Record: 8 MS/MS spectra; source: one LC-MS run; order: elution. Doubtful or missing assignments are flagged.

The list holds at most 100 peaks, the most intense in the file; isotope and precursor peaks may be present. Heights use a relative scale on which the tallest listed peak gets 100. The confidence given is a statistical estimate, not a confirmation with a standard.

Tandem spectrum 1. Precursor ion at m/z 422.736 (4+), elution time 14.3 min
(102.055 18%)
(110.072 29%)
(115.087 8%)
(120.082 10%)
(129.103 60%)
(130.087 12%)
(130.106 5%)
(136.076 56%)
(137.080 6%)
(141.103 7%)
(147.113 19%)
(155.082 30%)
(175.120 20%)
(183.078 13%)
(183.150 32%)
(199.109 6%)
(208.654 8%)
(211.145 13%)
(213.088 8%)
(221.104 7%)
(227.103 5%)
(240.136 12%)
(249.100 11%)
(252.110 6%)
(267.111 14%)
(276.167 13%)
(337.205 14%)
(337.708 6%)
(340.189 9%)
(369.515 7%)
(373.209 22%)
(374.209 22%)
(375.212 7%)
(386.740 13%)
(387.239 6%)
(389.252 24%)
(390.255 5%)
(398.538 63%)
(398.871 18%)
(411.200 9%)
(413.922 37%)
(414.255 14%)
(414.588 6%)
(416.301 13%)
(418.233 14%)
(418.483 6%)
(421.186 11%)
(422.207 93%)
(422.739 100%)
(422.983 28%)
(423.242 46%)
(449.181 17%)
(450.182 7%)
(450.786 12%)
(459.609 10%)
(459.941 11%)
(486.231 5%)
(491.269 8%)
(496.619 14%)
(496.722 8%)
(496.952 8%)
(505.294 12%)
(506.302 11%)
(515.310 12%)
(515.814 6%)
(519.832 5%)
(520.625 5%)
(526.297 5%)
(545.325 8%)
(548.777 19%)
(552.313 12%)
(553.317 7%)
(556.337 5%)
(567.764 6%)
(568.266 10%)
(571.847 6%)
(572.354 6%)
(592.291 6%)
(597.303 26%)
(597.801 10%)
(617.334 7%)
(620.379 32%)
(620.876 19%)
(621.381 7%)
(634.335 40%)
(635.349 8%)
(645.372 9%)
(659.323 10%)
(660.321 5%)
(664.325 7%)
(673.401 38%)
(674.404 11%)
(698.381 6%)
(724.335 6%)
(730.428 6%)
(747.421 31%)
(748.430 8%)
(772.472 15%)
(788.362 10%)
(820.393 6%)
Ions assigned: 147.113 is y1, 416.301 is y3, 208.654 is y3²⁺, 673.401 is y6, 337.205 is y6²⁺, 772.472 is y7, 386.740 is y7²⁺, 450.786 is y8²⁺, 515.310 is y9²⁺, 571.847 is y10²⁺, 620.379 is y11²⁺, 413.922 is y11³⁺, 459.609 is y12³⁺, 526.297 is y14³⁺, 183.078 is b2, 449.181 is b4, 659.323 is b6, 788.362 is b7, 129.103 is y1-H2O, 130.087 is y1-NH3, 155.082 is a2, 421.186 is a4, 418.233 is p-H2O⁴⁺, 418.483 is p-NH3⁴⁺, 422.739 is p⁴⁺, 340.189 is int. PIE, 102.055 is Imm-E, 110.072 is Imm-H, 130.106 is y1-H2O isotope, 337.708 is y6²⁺ isotope, 387.239 is y7²⁺ isotope, 414.255 is y11³⁺ isotope, 414.588 is y11³⁺ 2nd isotope, 450.182 is b4 isotope, 459.941 is y12³⁺ isotope, 515.814 is y9²⁺ isotope, 572.354 is y10²⁺ isotope, 620.876 is y11²⁺ isotope, 621.381 is y11²⁺ 2nd isotope, 660.321 is b6 isotope, 674.404 is y6 isotope
Candidate sequences:
1. (-18.01)-EAEHPIEKVGAELRK, probability 65%

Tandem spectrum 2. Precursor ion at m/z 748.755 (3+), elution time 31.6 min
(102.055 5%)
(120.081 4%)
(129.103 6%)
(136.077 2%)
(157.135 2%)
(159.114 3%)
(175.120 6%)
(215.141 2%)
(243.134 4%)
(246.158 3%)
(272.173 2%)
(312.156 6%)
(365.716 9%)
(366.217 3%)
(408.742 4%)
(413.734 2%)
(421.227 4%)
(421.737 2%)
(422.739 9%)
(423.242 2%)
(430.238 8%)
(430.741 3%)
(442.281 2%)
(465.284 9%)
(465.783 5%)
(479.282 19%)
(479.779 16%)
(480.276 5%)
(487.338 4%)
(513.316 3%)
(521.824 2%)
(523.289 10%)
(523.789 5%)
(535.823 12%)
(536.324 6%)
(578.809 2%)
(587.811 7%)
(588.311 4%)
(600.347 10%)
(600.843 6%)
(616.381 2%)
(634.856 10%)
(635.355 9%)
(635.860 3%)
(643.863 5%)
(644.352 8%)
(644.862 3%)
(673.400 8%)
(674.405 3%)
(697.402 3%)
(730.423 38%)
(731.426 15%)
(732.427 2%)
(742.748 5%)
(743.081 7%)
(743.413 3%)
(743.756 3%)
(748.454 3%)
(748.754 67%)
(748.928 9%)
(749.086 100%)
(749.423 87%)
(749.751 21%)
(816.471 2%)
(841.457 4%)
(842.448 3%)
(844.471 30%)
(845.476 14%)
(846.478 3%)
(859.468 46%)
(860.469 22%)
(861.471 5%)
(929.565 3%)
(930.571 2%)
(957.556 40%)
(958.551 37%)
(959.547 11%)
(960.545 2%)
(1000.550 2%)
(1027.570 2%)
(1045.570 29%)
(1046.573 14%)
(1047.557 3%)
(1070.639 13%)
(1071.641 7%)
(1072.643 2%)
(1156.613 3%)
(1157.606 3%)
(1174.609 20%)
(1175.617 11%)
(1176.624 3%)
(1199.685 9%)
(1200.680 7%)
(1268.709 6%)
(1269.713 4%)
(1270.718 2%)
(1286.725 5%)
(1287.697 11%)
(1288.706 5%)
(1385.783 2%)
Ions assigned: 175.120 is y1, 246.158 is y2, 487.338 is y4, 616.381 is y5, 673.400 is y6, 730.423 is y7, 365.716 is y7²⁺, 859.468 is y8, 430.238 is y8²⁺, 1045.570 is y10, 523.289 is y10²⁺, 1174.609 is y11, 587.811 is y11²⁺, 1287.697 is y12, 644.352 is y12²⁺, 513.316 is b5, 697.402 is b7, 844.471 is b8, 422.739 is b8²⁺, 957.556 is b9, 479.282 is b9²⁺, 1070.639 is b10, 535.823 is b10²⁺, 1199.685 is b11, 600.347 is b11²⁺, 1286.725 is b12, 643.863 is b12²⁺, 1385.783 is b13, 841.457 is y8-H2O, 842.448 is y8-NH3, 421.227 is y8-H2O²⁺, 578.809 is y11-H2O²⁺, 413.734 is b8-H2O²⁺, 1268.709 is b12-H2O, 634.856 is b12-H2O²⁺, 157.135 is a2, 929.565 is a9, 742.748 is p-H2O³⁺, 748.754 is p³⁺, 215.141 is int. LE-CO, 243.134 is int. LE, 272.173 is int. TR(+14.02), 102.055 is Imm-E, 120.081 is Imm-F, 366.217 is y7²⁺ isotope, 423.242 is b8²⁺ isotope, 430.741 is y8²⁺ isotope, 479.779 is b9²⁺ isotope, 480.276 is b9²⁺ 2nd isotope, 523.789 is y10²⁺ isotope, 536.324 is b10²⁺ isotope, 588.311 is y11²⁺ isotope, 600.843 is b11²⁺ isotope, 635.355 is b12-H2O²⁺ isotope, 635.860 is b12-H2O²⁺ 2nd isotope, 674.405 is y6 isotope, 731.426 is y7 isotope, 732.427 is y7 2nd isotope, 743.081 is p-H2O³⁺ isotope, 743.413 is p-H2O³⁺ 2nd isotope, 749.086 is p³⁺ isotope, 749.423 is p³⁺ 2nd isotope, 749.751 is p³⁺ 3rd isotope, 845.476 is b8 isotope, 846.478 is b8 2nd isotope, 860.469 is y8 isotope, 861.471 is y8 2nd isotope, 930.571 is a9 isotope, 1046.573 is y10 isotope, 1071.641 is b10 isotope, 1072.643 is b10 2nd isotope, 1175.617 is y11 isotope, 1176.624 is y11 2nd isotope, 1200.680 is b11 isotope, 1269.713 is b12-H2O isotope, 1270.718 is b12-H2O 2nd isotope, 1288.706 is y12 isotope
Candidate sequences:
1. LATR(+14.02)GPSFLLESVEGGEKLAR, probability 75%

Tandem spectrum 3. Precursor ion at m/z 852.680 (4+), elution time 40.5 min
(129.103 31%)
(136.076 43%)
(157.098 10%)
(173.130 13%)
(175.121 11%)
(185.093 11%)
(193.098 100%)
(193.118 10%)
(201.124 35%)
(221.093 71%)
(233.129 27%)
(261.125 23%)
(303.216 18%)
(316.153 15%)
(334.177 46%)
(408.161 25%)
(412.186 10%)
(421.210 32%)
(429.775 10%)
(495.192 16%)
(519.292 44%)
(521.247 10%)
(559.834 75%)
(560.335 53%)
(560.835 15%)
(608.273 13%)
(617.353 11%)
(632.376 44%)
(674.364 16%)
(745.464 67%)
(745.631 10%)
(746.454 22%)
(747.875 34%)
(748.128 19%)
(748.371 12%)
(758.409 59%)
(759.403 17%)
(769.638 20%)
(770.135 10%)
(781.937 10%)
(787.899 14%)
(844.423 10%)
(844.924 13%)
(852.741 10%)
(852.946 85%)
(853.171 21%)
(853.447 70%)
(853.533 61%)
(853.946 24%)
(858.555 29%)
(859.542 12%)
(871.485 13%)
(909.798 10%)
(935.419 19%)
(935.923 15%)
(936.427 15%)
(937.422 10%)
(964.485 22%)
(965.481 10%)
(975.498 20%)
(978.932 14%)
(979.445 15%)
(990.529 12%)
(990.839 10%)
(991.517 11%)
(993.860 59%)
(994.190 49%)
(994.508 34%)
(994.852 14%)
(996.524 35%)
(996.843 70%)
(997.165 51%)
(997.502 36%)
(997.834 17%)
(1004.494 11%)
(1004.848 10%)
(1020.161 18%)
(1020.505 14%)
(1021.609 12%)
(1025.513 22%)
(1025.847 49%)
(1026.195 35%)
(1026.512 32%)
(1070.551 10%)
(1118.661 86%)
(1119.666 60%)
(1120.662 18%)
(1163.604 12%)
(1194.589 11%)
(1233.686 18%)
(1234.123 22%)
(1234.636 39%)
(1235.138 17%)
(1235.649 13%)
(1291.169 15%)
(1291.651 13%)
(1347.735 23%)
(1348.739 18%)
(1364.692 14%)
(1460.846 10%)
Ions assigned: nothing assigned
Candidate sequences: unassigned

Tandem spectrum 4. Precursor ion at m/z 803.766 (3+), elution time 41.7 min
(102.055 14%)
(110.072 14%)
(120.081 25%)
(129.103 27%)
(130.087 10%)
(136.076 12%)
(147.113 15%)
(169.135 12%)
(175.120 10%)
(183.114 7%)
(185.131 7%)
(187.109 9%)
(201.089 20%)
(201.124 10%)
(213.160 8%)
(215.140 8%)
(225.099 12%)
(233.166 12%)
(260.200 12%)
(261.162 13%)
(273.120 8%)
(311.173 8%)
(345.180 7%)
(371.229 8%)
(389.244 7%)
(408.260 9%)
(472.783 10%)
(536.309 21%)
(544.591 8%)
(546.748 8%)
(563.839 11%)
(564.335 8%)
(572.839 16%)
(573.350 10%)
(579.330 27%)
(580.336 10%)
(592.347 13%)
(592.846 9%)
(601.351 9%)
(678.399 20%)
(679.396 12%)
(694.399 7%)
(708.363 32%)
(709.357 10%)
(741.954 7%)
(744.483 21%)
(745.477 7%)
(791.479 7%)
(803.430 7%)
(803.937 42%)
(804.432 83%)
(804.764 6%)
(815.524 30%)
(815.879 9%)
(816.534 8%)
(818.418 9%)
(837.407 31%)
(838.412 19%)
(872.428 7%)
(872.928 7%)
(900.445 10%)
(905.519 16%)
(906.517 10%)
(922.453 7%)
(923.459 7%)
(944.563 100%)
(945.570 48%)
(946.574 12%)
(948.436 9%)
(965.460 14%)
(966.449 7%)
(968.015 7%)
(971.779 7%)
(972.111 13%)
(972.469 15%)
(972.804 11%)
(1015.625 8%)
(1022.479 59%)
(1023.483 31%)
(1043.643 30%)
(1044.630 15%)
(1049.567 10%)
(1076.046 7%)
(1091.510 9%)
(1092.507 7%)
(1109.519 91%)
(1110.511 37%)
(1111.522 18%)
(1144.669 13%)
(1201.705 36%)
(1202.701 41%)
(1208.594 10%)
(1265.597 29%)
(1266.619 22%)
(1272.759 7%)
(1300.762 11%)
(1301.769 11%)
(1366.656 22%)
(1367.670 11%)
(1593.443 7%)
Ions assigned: 147.113 is y1, 389.244 is y3, 536.309 is y4, 708.363 is y6, 837.407 is y7, 965.460 is y8, 1022.479 is y9, 1109.519 is y10, 1208.594 is y11, 1265.597 is y12, 1366.656 is y13, 744.483 is b6, 815.524 is b7, 408.260 is b7²⁺, 944.563 is b8, 472.783 is b8²⁺, 1043.643 is b9, 1144.669 is b10, 572.839 is b10²⁺, 1201.705 is b11, 601.351 is b11²⁺, 1300.762 is b12, 694.399 is b13²⁺, 129.103 is y1-H2O, 130.087 is y1-NH3, 371.229 is y3-H2O, 948.436 is y8-NH3, 1091.510 is y10-H2O, 546.748 is y10-NH3²⁺, 563.839 is b10-H2O²⁺, 592.347 is b11-H2O²⁺, 183.114 is int. VT-H2O, 187.109 is int. VS, 201.089 is int. AE, 201.124 is int. VT, 215.140 is int. LT, 233.166 is int. FL-CO, 261.162 is int. FL, 273.120 is int. SGQ, 345.180 is int. TGVS, 102.055 is Imm-E, 120.081 is Imm-F, 564.335 is b10-H2O²⁺ isotope, 592.846 is b11-H2O²⁺ isotope, 816.534 is b7 isotope, 838.412 is y7 isotope, 945.570 is b8 isotope, 946.574 is b8 2nd isotope, 1023.483 is y9 isotope, 1092.507 is y10-H2O isotope, 1202.701 is b11 isotope, 1301.769 is b12 isotope, 1367.670 is y13 isotope
Candidate sequences:
1. IRFLTLAEVTGVSGQEGDFE(+14.02)VK, probability 65%

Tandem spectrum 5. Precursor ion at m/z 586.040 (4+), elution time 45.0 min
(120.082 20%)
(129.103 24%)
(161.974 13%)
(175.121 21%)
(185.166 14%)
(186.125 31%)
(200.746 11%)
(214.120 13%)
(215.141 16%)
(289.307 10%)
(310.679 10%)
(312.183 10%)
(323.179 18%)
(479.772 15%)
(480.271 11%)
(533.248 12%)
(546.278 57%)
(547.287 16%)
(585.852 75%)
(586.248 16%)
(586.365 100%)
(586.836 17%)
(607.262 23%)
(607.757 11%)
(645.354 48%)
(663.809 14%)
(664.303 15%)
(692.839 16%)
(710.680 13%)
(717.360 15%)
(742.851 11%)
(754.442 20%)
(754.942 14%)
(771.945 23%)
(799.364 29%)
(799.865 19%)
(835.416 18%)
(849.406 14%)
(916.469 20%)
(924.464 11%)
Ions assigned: 175.121 is y1, 312.183 is y2, 546.278 is y4, 645.354 is y5, 323.179 is y5²⁺, 916.469 is y8, 214.120 is b2, 607.262 is b12²⁺, 663.809 is b13²⁺, 799.364 is b16²⁺, 771.945 is y14-H2O²⁺, 186.125 is a2, 215.141 is int. TL, 120.082 is Imm-F, 799.865 is b16²⁺ isotope
Candidate sequences:
1. NVGKGGDDTLFALVDGVVSFHR with a calcium ion in place of two protons (+37.947 Da); the site is not settled, probability 40%

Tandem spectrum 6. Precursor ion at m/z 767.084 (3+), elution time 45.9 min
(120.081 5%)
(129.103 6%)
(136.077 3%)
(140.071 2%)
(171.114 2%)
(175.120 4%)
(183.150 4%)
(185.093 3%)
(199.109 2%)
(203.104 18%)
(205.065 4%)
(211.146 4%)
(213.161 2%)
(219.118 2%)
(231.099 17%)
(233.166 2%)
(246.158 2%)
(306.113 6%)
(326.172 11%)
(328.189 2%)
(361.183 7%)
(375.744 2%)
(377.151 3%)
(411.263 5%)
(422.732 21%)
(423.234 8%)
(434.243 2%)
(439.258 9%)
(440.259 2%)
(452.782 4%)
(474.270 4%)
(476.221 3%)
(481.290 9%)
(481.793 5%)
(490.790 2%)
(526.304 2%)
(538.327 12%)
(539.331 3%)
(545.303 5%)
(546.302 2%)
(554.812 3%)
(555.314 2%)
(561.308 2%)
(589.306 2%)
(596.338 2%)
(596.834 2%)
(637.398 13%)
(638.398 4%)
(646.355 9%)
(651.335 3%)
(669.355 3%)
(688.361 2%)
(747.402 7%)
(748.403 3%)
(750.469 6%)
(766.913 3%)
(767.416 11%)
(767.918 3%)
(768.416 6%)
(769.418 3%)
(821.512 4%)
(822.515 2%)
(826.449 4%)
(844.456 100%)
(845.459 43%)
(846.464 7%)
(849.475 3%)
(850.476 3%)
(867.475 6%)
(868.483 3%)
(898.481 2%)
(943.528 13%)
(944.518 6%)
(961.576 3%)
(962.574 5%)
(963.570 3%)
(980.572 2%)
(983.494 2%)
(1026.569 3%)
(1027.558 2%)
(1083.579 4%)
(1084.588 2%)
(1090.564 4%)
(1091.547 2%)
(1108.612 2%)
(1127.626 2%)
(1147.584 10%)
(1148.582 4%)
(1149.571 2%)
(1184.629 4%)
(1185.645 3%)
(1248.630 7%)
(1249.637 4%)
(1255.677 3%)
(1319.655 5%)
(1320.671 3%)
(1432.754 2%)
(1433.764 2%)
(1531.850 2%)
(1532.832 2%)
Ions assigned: nothing assigned
Candidate sequences: unknown

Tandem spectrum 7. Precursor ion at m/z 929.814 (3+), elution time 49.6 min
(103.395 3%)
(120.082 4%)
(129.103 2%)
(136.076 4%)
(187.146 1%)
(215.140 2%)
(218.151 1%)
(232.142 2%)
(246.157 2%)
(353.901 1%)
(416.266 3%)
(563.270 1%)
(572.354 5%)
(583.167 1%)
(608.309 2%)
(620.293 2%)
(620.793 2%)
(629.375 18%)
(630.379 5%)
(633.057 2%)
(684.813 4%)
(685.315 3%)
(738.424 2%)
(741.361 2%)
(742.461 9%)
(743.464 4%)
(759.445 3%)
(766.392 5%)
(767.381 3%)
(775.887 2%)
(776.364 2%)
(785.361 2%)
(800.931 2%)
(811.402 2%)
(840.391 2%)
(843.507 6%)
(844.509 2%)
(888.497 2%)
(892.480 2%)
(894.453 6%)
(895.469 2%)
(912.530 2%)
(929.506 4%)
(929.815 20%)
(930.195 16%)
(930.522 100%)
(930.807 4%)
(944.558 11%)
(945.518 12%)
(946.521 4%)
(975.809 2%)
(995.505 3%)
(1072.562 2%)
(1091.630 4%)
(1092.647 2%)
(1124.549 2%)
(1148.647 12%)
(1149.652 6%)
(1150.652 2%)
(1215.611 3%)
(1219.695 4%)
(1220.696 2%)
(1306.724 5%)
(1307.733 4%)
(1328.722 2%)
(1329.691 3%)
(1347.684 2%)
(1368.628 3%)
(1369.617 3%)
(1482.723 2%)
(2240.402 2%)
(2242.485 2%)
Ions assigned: nothing assigned
Candidate sequences: no reliable match

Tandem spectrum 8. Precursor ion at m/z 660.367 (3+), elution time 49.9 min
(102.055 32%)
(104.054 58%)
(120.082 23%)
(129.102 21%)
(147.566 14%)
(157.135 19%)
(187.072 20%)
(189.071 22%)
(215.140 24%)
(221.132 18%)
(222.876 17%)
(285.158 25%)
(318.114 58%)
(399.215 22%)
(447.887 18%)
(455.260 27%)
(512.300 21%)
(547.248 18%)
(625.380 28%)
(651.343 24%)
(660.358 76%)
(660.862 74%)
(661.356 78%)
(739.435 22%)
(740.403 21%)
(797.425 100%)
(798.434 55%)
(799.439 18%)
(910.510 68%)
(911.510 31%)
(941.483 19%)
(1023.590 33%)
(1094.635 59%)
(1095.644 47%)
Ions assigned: 399.215 is y3, 512.300 is y4, 625.380 is y5, 740.403 is y6, 797.425 is y7, 910.510 is y8, 1023.590 is y9, 1094.635 is y10, 739.435 is y14²⁺, 189.071 is b2, 318.114 is b3, 187.072 is int. GQ(+0.98), 285.158 is int. GLN, 104.054 is Imm-M, 798.434 is y7 isotope, 799.439 is y7 2nd isotope, 911.510 is y8 isotope, 1095.644 is y10 isotope
Candidate sequences:
1. MGQ(+0.98)LAGLNVAIIGDILHSR, probability 90%
PTMs: deamidation on Q3
Explained intensity: 59%

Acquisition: The biological material was derived from Desulfofundulus sp. TPOSR. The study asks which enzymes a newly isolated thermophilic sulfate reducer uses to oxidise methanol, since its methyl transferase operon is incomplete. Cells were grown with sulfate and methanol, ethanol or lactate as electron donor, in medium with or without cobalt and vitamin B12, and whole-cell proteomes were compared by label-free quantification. Sample conditions: strain: TPOSR (DSM 110707); genome: GCF_011393055.1; material: cells; treatment: lactate (20 mM) as electron donor; time: mid-exponential phase. Proteins were subjected to digestion with trypsin. Measured on Orbitrap Exploris 480 (HCD).